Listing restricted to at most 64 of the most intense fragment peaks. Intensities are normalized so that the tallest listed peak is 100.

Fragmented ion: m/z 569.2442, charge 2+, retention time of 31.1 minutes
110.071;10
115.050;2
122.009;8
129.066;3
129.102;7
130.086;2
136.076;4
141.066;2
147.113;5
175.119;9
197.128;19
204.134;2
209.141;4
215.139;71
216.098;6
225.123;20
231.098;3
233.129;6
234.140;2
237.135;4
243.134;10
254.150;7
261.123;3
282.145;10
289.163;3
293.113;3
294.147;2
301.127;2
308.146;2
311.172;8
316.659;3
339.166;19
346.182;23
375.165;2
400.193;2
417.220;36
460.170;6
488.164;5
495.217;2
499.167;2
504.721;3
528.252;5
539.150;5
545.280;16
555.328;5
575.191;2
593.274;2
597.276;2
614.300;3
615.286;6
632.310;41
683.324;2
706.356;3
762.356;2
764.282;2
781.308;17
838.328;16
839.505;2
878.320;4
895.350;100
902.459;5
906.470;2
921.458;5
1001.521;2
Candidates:
  ELGGC[+45.9877]SQAGNR - almost certain
Mass error: +3.1 ppm
Share of listed intensity explained: 74%
Bonds covered: 10 of 10
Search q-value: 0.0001
Source protein: ArfGAP with FG repeats 2 (Agfg2, A0A8I6GAX8)
Organism: Rattus norvegicus
Residues the ladder does not order: none
Fragment annotation: int. GG = 115.050 | int. AG = 129.066 | y1 = 175.119 | a2 = 215.139 | int. SQ = 216.098 | b2-H2O = 225.123 | b2 = 243.134 | b3-H2O = 282.145 | y2 = 289.163 | y6-NH3++ = 308.146 | y6++ = 316.659 | b4-H2O = 339.166 | y3 = 346.182 | y4-NH3 = 400.193 | y4 = 417.220 | b5-H2O = 488.164 | y10++ = 504.721 | y5-NH3 = 528.252 | y5 = 545.280 | b6-H2O = 575.191 | y6-H2O = 614.300 | y6-NH3 = 615.286 | y6 = 632.310 | y7-NH3 = 764.282 | y7 = 781.308 | y8 = 838.328 | y9-NH3 = 878.320 | y9 = 895.350

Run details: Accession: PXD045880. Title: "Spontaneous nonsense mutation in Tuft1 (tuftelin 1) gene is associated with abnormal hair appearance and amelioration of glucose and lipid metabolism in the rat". Sampled organism(s): Rattus norvegicus. Sample details: strain: BXH6 recombinant inbred; material: liver; genotype: Tuft1 nonsense mutant. Protease used: trypsin. MS instrument: Orbitrap Exploris 480 | fragmentation: HCD.